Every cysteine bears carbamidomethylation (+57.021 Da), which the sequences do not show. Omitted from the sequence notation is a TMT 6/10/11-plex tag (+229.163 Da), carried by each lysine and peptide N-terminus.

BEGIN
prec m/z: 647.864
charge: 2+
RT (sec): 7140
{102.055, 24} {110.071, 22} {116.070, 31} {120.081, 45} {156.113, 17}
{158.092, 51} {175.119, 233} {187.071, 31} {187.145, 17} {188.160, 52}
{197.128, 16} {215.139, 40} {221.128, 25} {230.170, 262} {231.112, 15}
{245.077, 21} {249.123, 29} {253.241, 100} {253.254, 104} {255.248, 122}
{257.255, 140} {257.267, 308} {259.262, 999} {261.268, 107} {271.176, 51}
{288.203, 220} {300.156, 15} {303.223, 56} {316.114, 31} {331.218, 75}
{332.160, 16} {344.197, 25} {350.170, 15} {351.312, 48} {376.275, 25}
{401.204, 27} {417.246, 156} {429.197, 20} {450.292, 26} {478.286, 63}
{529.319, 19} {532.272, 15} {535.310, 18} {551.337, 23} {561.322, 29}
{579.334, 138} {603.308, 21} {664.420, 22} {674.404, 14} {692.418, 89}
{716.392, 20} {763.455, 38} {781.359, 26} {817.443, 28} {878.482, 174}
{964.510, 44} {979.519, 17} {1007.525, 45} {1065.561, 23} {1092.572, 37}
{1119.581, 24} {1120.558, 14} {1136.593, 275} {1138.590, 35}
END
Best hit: TFTLADEIR
How sure: 99%
Mods: only the fixed ones | Monoisotopic mass: 1293.7132 Da | Share of listed intensity explained: 42% | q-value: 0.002 | Protein match: Vitellogenin (MGAL_10B083961, A0A8B6F3S5) | Protein's organism: Mytilus galloprovincialis | Observed mass: 1293.713 Da | Termini: one end was not made by the enzyme
Annotation: 175.119 is y(1), 288.203 is y(2), 417.246 is y(3), 532.272 is y(4), 603.308 is y(5), 716.392 is y(6), 817.443 is y(7), 964.510 is y(8), 331.218 is b(1), 478.286 is b(2), 579.334 is b(3), 692.418 is b(4), 763.455 is b(5), 878.482 is b(6), 1007.525 is b(7), 158.092 is y(1)-NH3, 271.176 is y(2)-NH3, 561.322 is b(3)-H2O, 674.404 is b(4)-H2O, 303.223 is a(1), 450.292 is a(2), 551.337 is a(3), 664.420 is a(4), 300.156 is internal-LAD, 316.114 is internal-ADE, 401.204 is internal-TLAD, 429.197 is internal-LADE, 102.055 is imm E, 120.081 is imm F, 230.170 is whole tag

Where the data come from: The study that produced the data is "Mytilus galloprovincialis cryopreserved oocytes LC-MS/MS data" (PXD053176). The sample was taken from Mytilus galloprovincialis. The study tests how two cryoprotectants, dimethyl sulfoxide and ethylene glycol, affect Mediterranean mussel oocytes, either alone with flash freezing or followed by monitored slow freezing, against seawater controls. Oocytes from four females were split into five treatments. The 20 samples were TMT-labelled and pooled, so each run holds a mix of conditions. Conditions of this sample: material: oocytes; multiplexed conditions: seawater control, DMSO 1.5 M, ethylene glycol 1.5 M, each cryoprotectant with flash freezing or monitored slow freezing; fraction: 4. Proteins were subjected to digestion with trypsin. Instrument: LTQ Orbitrap Elite.